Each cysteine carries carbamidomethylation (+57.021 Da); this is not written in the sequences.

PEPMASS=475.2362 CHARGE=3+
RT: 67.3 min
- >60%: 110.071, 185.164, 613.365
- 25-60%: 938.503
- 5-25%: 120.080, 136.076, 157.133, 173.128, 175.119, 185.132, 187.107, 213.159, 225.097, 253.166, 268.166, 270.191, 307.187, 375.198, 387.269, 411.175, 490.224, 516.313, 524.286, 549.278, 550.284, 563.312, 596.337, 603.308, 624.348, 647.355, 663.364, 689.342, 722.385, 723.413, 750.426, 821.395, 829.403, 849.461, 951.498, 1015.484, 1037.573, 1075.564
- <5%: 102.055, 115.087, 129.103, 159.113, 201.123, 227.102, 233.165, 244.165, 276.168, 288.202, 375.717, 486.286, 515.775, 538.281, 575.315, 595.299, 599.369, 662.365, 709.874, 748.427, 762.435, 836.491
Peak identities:
- imm. E, 102.055
- imm. H, 110.071
- a2, 157.133
- y1, 175.119
- a3, 244.165
- y3, 375.198
- SHW internal, 411.175
- y4, 490.224
- b5, 595.299
- y5, 603.308
- b7, 821.395
- y7, 829.403
- y8, 1015.484
Best candidate: ALSHWPEIDAER
Certainty: secure, 99%
Not ruled out: none found
Mods: none
Calculated mass: 1422.6892 Da
Intensity explained: 27%
Bonds covered: 6 of 11
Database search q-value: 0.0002
Residues whose order the peaks leave open: A1-H4, P6-E7, A10-E11
Probably mixed in: LVLRPQEISNHPEVIR/4 at m/z 475.77, with b2 213.159, y2 288.202, y3 387.269, y4 516.313, y5 613.365, y6 750.426, y8 951.498

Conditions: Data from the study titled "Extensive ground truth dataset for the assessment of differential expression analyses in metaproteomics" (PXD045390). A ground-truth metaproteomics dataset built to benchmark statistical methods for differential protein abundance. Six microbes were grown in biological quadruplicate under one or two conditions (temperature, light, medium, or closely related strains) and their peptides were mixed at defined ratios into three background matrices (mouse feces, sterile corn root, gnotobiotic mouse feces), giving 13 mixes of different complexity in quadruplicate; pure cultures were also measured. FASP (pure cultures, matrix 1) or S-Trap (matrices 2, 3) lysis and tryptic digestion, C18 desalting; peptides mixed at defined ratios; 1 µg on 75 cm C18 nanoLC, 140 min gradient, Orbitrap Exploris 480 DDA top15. Digestion protease: trypsin. Spectra were recorded on Orbitrap Exploris 480 using HCD fragmentation.